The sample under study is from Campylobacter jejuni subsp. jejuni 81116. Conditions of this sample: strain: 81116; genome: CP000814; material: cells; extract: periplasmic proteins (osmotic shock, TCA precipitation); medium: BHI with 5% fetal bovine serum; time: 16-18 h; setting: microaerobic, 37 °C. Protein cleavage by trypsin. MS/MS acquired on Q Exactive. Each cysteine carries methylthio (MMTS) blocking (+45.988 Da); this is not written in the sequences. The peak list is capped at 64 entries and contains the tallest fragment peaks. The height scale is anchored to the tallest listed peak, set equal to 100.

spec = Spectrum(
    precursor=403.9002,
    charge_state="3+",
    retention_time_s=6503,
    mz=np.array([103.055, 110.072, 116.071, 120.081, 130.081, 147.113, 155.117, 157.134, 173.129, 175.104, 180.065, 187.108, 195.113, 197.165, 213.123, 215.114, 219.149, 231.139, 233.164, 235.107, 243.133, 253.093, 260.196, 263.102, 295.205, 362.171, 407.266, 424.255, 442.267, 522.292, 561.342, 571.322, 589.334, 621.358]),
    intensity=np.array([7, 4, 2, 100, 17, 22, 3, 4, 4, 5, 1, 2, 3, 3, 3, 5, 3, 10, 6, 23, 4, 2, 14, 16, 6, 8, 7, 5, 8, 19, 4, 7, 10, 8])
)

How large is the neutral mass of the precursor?
With 1.00728 as the proton mass, (m/z − 1.00728) × 3 = 1208.679 Da.

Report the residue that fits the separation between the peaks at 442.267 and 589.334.
That is a gap of 147.067, so it matches phenylalanine (F) (residue mass 147.068).

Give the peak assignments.
- 147.11: y1 +K
- 260.20: y2 +I
- 407.27: y3 +F
- 522.29: y4 +D
- 621.36: y5 +V
- 442.27: b4
- 589.33: b5 +F
- 424.26: b4-H2O
- 213.12: b4-NH3^2
- 571.32: b5-H2O
- 561.34: a5
- 235.11: int DF-CO
- 243.13: int LE
- 263.10: int DF
- 362.17: int FVD
- 120.08: F immonium

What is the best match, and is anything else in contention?
KALEFVDFIK
Conf.: 99%